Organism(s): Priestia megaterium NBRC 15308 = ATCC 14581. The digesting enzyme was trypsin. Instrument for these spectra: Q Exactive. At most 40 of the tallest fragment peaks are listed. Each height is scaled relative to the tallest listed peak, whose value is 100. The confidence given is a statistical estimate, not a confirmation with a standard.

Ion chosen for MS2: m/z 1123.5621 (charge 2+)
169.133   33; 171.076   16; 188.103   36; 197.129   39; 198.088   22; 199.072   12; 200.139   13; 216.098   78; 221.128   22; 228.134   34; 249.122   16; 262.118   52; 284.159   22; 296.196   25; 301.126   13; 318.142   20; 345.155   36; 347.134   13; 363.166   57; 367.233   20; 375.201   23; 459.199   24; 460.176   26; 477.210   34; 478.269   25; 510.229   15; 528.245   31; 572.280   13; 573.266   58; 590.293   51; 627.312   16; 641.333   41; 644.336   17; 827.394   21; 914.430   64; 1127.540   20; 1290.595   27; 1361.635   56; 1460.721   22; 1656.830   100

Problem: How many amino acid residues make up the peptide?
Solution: Length: 20 residues.

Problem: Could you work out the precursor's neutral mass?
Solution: Neutral mass = 2 × (m/z − 1.00728) = 2245.110 Da.

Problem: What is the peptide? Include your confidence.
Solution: NTFNLPVVAYNVSGEYSMIK
Confidence in the match: 99%

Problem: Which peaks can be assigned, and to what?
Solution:
169.13	int. PV-CO
188.10	a2
197.13	int. PV
198.09	b2-H2O
199.07	b2-NH3
200.14	int. NL-CO
216.10	b2
221.13	int. TF-CO
228.13	int. NL
249.12	int. TF
262.12	int. FN
296.20	int. PVV
345.16	b3-H2O
363.17	b3
367.23	int. PVVA
375.20	int. FNL
459.20	b4-H2O
477.21	b4
478.27	y4
572.28	b5-H2O
573.27	b5-NH3
590.29	b5
641.33	y5
644.34	int. PVVAYN
827.39	y7
914.43	y8
1127.54	y10
1290.60	y11
1361.64	y12
1460.72	y13
1656.83	y15

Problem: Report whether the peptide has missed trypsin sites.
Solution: The peptide contains none.

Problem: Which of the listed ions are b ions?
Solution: b2, b3, b4 and b5.